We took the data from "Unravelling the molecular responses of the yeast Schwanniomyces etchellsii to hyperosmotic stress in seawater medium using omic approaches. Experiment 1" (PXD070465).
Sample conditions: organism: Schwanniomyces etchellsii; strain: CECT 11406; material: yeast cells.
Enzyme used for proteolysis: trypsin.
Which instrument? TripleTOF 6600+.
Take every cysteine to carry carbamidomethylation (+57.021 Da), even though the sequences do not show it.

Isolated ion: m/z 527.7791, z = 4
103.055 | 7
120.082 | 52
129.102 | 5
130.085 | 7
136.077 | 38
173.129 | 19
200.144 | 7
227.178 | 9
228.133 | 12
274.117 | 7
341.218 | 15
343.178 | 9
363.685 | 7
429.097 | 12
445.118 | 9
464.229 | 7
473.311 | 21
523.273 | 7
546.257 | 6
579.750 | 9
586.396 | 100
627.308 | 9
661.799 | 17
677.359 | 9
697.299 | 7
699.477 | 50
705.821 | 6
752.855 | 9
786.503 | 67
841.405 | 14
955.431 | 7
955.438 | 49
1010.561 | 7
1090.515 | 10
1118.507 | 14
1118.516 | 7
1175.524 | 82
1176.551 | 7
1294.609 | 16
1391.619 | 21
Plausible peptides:
1. ADRHFVDNYGFSILNIVK (prob. 99%)
Modifications: none | Molecular formula: C97H146N26O27 | Calculated mass: 2107.0851 Da | Precursor error: +1.1 ppm | Cleavages seen: 11 of 17 | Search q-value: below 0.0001 | Neutral mass: 2107.087 Da | Stretches of unproven order: A1-R3, H4-F5, N15-K18
Identified fragments: 473.311 y4, 586.396 y5, 699.477 y6, 786.503 y7, 343.178 b3, 627.308 b5, 363.685 b6^2, 841.405 b7, 955.438 b8, 1118.507 b9, 1175.524 b10, 661.799 b11^2, 129.102 y1-H2O, 130.085 y1-NH3, 579.750 b10-NH3^2, 1391.619 b12-H2O, 752.855 b13-H2O^2, 1090.515 a9, 523.273 precursor-H2O^4, 227.178 int IL, 228.133 int LN, 341.218 int ILN, 120.082 imm. F, 136.077 imm. Y